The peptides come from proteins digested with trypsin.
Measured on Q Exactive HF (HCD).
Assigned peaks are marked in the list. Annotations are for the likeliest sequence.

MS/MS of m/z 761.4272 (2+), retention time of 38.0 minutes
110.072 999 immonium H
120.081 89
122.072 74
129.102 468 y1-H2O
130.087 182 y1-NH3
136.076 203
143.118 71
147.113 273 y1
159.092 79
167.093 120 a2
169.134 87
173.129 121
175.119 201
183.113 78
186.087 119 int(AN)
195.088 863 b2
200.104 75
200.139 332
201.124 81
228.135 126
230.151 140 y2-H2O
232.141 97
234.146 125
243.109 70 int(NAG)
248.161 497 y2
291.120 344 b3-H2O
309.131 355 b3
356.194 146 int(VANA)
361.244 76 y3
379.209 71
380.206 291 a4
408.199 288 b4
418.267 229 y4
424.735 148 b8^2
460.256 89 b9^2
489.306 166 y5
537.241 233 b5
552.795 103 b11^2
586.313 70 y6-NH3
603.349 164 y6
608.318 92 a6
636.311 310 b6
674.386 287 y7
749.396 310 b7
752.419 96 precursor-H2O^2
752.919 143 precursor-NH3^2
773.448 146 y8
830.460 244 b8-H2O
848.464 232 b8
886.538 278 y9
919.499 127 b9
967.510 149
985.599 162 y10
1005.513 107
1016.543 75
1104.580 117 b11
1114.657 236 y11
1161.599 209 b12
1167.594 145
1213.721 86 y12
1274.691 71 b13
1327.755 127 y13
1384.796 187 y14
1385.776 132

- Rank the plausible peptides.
  HGNVEVLVANAGITK
How sure: 0.99

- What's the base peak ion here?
  The m/z 110.072 peak is immonium H, meaning the immonium ion of histidine.